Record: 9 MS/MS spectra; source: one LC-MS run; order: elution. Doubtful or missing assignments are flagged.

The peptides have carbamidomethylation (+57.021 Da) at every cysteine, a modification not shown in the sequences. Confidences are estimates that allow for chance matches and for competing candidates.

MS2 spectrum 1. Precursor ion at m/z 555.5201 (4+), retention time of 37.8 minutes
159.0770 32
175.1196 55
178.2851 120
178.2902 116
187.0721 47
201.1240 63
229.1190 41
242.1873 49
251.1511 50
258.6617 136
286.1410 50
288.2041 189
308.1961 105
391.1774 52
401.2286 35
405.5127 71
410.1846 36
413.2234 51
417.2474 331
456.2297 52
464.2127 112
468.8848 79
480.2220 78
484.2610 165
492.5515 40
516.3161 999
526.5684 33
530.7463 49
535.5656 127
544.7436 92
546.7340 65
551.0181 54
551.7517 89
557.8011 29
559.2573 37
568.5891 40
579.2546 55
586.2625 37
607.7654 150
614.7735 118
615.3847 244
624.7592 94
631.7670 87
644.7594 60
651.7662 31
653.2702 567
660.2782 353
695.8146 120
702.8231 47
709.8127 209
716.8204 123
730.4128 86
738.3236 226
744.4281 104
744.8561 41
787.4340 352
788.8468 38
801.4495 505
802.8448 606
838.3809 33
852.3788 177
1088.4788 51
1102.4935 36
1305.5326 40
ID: no confident match
Precursor neutral mass: 2218.051 Da

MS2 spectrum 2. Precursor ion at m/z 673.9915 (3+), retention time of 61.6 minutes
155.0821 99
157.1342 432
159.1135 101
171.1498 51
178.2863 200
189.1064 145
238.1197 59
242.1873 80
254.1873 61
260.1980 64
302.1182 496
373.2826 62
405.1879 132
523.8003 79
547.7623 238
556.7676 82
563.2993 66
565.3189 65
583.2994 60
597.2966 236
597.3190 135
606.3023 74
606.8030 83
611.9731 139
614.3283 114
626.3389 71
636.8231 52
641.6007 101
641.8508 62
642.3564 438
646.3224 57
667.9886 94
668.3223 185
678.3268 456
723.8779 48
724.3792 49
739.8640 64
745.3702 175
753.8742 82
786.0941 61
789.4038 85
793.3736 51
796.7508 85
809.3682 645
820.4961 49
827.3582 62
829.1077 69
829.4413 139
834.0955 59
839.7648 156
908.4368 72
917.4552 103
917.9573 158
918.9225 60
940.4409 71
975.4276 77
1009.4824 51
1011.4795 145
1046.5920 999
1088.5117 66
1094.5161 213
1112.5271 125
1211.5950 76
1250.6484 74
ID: VVGDHMGMLATVMN(deam)GLAM(ox)R (prob. 0.90)
Modifications: deamidation on N14 and oxidation on M18 | Elemental formula: C83H142N24O26S4 | Mass error: +5.8 ppm | Cleavages seen: 7 of 18 | Taxon: Escherichia coli | Precursor neutral mass: 2018.953 Da
Ion assignments: 809.3682 = y(7), 678.3268 = y(6), 547.7623 = b(11)-H2O++, 1094.5161 = b(11)-H2O, 668.3223 = p-H2O+++ isotope, 745.3702 = y(7)-CH4SO, 1011.4795 = b(10), 405.1879 = y(7)++, 1112.5271 = b(11), 614.3283 = y(6)-CH4SO, 667.9886 = p-H2O+++, 606.8030 = b(12)++ isotope, 556.7676 = b(11)++, 1211.5950 = b(12), 606.3023 = b(12)++, 908.4368 = y(8), 940.4409 = b(9), 563.2993 = y(5), 827.3582 = b(8), 1009.4824 = y(9), 171.1498 = a(2)

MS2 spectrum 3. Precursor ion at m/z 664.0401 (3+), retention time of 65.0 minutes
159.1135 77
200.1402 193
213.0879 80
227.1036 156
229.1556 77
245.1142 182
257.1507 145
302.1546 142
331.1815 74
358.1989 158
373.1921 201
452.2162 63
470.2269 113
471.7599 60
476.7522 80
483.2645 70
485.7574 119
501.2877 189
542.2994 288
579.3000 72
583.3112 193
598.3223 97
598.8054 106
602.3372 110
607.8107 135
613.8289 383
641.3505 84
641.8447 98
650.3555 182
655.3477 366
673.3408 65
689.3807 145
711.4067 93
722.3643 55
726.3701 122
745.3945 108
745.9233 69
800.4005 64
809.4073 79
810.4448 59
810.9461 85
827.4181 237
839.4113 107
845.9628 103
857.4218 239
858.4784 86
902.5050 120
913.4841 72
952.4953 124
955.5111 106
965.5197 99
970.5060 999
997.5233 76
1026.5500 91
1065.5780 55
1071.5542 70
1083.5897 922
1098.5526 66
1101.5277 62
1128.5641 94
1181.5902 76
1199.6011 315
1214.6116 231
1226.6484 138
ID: SVLAELGLELPGGNKPE(me)PR (prob. 0.35)
Precursor neutral mass: 1989.098 Da
Ion assignments: 689.3807 = y(13)++, 902.5050 = y(17)++, 845.9628 = y(16)++, 965.5197 = y(9), 810.9461 = y(15)++ isotope, 159.1135 = a(2), 483.2645 = y(9)++, 745.9233 = y(14)++, 810.4448 = y(15)++

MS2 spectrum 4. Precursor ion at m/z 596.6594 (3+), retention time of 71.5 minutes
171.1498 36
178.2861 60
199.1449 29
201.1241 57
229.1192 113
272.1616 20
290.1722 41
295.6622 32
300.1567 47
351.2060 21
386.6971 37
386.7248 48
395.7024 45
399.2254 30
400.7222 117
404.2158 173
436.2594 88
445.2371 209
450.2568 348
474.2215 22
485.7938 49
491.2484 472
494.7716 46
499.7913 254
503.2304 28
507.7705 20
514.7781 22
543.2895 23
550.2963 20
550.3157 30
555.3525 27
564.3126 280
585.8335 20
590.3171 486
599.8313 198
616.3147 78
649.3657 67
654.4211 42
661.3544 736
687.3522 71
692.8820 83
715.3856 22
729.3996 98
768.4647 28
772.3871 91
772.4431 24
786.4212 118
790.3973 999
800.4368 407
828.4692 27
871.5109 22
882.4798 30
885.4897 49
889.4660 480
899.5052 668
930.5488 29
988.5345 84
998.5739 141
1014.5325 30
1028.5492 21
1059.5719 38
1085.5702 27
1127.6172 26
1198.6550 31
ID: MNKEILAVVEAVSNE(me)K (prob. 0.90)
Modifications: methylation on E15 | Elemental formula: C77H134N20O26S | Mass error: +3.6 ppm | Cleavages seen: 11 of 15 | Taxon: Escherichia coli | Precursor neutral mass: 1786.956 Da
Ion assignments: 790.3973 = y(7), 661.3544 = y(6), 899.5052 = b(8), 590.3171 = y(5), 889.4660 = y(8), 491.2484 = y(4), 800.4368 = b(7), 450.2568 = b(8)++, 564.3126 = b(10)++, 499.7913 = b(9)++, 445.2371 = y(8)++, 599.8313 = b(11)++, 404.2158 = y(3), 998.5739 = b(9), 400.7222 = b(7)++, 229.1192 = internal-VE, 729.3996 = b(6), 772.3871 = y(7)-H2O, 988.5345 = y(9), 692.8820 = b(13)++, 616.3147 = b(5), 649.3657 = b(12)++, 201.1241 = internal-VE-CO, 300.1567 = internal-VEA, 494.7716 = y(9)++, 395.7024 = y(7)++, 290.1722 = y(2), 1059.5719 = y(10), 386.6971 = y(7)-H2O++, 171.1498 = internal-VV-CO, 295.6622 = y(5)++, 1198.6550 = b(11), 882.4798 = b(8)-NH3, 399.2254 = internal-AVVE, 199.1449 = internal-VV, 503.2304 = b(4), 1127.6172 = b(10), 772.4431 = a(7), 474.2215 = y(4)-NH3, 871.5109 = a(8), 272.1616 = y(2)-H2O

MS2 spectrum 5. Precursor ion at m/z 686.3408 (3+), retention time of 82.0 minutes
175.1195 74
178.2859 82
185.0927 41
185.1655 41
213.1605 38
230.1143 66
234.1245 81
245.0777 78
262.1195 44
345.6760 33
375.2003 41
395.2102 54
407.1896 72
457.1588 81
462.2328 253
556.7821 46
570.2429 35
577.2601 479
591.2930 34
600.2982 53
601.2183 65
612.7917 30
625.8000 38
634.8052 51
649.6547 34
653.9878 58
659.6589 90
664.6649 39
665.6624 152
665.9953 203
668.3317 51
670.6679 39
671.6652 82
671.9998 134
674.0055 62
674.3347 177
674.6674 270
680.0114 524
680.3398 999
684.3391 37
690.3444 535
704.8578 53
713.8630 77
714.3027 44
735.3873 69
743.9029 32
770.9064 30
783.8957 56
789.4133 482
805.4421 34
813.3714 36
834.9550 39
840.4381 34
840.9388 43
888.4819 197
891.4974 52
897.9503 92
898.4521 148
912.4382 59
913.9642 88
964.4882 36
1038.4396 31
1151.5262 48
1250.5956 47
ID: unidentified
Precursor neutral mass: 2056.001 Da

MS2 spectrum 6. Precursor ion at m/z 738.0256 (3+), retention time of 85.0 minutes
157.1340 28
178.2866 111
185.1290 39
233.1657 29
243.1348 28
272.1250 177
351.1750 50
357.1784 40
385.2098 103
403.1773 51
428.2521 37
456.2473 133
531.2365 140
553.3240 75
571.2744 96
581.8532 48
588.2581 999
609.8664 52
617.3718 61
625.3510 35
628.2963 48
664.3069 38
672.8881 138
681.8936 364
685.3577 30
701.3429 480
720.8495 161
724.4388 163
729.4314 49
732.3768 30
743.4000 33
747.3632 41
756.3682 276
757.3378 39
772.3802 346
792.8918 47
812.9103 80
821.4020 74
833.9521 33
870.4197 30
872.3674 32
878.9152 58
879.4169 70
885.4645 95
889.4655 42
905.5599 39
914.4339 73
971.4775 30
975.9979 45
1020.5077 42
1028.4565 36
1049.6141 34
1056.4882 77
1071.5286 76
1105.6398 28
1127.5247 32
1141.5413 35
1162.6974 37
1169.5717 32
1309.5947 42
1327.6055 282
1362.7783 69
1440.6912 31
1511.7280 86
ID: GDVLADGPSTDLGELALGQN(-nh3)MR (prob. 0.65)
Precursor neutral mass: 2211.055 Da
Ion assignments: 588.2581 = y(5), 701.3429 = y(6), 772.3802 = y(7), 1327.6055 = b(14), 272.1250 = b(3), 531.2365 = y(4), 456.2473 = b(5), 385.2098 = b(4), 571.2744 = b(6), 885.4645 = y(8), 1511.7280 = b(16), 1071.5286 = y(10), 821.4020 = y(16)++, 914.4339 = y(18)++, 879.4169 = y(17)++ isotope, 878.9152 = y(17)++, 403.1773 = y(3), 351.1750 = y(6)++, 628.2963 = b(7), 792.8918 = y(15)++, 1309.5947 = b(14)-H2O, 1020.5077 = y(20)++, 357.1784 = internal-LADG, 185.1290 = internal-LA, 428.2521 = a(5), 1028.4565 = b(11), 1141.5413 = b(12), 1440.6912 = b(15), 157.1340 = internal-LA-CO, 243.1348 = internal-EL

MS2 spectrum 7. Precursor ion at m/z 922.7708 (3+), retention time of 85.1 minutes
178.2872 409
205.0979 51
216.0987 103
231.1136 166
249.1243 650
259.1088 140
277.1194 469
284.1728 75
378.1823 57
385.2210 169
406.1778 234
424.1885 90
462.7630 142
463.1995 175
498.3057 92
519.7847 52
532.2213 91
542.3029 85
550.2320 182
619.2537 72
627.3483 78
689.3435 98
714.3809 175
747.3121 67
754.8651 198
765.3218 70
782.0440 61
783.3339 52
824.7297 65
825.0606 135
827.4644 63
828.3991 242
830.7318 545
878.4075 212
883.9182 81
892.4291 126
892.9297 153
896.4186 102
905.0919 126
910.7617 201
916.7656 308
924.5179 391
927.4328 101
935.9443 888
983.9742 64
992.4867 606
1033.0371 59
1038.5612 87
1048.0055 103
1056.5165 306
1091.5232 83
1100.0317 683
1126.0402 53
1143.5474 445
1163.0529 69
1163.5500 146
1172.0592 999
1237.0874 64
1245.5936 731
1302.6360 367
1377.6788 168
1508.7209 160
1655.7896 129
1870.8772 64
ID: EFFGSSQLSQFMD(-h2o)QNNPLSEITHK (prob. 0.85)
Modifications: dehydration on D13 | Elemental formula: C122H180N32O40S | Mass error: +5.4 ppm | Cleavages seen: 19 of 23 | Taxon: Escherichia coli | Precursor neutral mass: 2765.291 Da
Ion assignments: 1172.0592 = y(21)++, 935.9443 = y(16)++, 1245.5936 = y(22)++, 1100.0317 = y(19)++, 249.1243 = a(2), 992.4867 = y(17)++, 830.7318 = y(22)+++, 277.1194 = b(2), 1143.5474 = y(20)++, 924.5179 = y(8), 916.7656 = p-H2O+++, 1056.5165 = y(18)++, 828.3991 = y(14)++, 406.1778 = b(3)-H2O, 878.4075 = b(8)-H2O, 754.8651 = y(13)++, 550.2320 = b(5)-H2O, 463.1995 = b(4)-H2O, 714.3809 = y(6), 385.2210 = y(3), 1377.6788 = y(12), 1508.7209 = y(13), 892.9297 = y(15)++ isotope, 1163.5500 = y(21)-NH3++, 462.7630 = y(8)++, 259.1088 = b(2)-H2O, 1655.7896 = y(14), 892.4291 = y(15)++, 216.0987 = internal-SQ, 1048.0055 = y(18)-NH3++, 896.4186 = b(8), 927.4328 = y(16)-NH3++, 689.3435 = y(12)++, 498.3057 = y(4), 424.1885 = b(3), 1038.5612 = y(9), 1091.5232 = y(19)-NH3++, 883.9182 = y(15)-NH3++, 627.3483 = y(5), 284.1728 = y(2), 765.3218 = b(7)-H2O, 1163.0529 = y(21)-H2O++, 983.9742 = y(17)-NH3++, 1237.0874 = y(22)-NH3++, 1870.8772 = y(16), 827.4644 = y(7), 783.3339 = b(7), 519.7847 = y(9)++, 205.0979 = internal-FG

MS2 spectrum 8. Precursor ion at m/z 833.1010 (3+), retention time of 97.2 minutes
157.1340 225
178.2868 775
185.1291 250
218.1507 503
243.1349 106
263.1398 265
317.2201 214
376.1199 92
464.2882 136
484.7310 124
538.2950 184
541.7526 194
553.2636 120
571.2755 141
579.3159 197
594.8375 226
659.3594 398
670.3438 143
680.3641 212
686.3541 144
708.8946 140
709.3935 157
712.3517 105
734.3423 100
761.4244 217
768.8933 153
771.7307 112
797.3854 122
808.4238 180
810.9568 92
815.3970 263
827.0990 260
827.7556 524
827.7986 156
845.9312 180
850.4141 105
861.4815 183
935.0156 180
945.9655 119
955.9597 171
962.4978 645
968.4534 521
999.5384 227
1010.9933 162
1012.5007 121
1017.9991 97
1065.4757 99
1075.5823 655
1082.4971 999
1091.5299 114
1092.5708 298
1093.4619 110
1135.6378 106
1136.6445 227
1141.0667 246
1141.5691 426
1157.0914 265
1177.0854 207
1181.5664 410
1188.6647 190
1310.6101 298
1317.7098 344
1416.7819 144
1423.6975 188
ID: LAEGEEFTVGQ(deam)SISVELFADVKK (prob. 0.65)
Precursor neutral mass: 2496.281 Da
Ion assignments: 1092.5708 = y(20)++, 1157.0914 = y(21)++, 827.0990 = p-H2O+++, 185.1291 = b(2), 999.5384 = y(18)++, 157.1340 = a(2), 761.4244 = y(14)++, 861.4815 = y(16)++, 935.0156 = y(17)++, 771.7307 = y(21)+++, 810.9568 = y(15)++

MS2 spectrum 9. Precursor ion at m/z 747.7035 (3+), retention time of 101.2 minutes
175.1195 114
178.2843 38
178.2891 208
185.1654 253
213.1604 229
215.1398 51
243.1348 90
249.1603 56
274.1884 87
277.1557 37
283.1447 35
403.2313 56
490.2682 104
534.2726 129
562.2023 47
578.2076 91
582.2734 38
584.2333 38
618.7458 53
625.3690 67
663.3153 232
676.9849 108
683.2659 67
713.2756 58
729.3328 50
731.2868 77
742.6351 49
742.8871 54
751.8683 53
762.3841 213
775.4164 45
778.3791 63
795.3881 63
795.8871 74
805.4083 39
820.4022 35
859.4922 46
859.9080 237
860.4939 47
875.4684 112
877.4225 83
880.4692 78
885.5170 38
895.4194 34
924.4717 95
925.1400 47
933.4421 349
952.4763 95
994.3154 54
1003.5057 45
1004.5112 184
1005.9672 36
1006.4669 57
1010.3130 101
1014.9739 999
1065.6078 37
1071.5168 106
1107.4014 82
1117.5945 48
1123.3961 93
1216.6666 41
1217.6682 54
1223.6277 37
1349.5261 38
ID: unidentified
Precursor neutral mass: 2240.089 Da

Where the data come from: Taxon: Escherichia coli. The sample: fraction: peptide SEC fraction 8. The peptides come from proteins digested with trypsin. Fragmentation by HCD; spectra measured on Orbitrap Fusion Lumos.